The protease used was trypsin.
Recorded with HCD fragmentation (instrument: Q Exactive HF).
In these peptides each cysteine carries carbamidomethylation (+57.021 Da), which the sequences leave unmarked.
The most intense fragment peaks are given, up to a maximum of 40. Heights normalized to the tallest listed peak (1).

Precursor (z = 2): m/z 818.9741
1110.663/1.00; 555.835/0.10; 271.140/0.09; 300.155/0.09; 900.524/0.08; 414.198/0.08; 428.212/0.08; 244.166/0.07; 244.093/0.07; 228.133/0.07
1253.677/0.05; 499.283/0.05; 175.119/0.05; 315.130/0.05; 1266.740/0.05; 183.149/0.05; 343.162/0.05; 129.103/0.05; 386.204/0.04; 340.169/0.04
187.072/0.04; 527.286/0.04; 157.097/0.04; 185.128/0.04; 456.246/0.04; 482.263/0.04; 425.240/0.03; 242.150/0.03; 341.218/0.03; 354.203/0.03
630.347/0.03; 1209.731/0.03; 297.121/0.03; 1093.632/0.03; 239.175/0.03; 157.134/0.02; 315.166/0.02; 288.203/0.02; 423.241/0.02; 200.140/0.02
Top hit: LADAGVPLGNQTVLLR
Estimated confidence: 99%
Chemical formula: C72H125N21O22; Explained intensity: 73%; Bond coverage: 8 of 15; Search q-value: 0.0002; Observed mass: 1635.934 Da; Cleavage: one end was not made by the enzyme; Stretches of unproven order: L1-A2, P7-L8, G9-L14
Fragment assignments: {"GV-CO internal": 129.103, "GV internal": 157.097, "a2": 157.134, "y1": 175.119, "b2": 185.128, "AD internal": 187.072, "AGV internal": 228.133, "DAG internal": 244.093, "y2": 288.203, "b3": 300.155, "ADAG internal": 315.130, "DAGV internal": 343.162, "b5": 428.212, "a6": 499.283, "b6": 527.286, "y10 2+": 555.835, "y8": 900.524, "y10-NH3": 1093.632, "y10": 1110.663, "y11": 1209.731, "y12": 1266.740}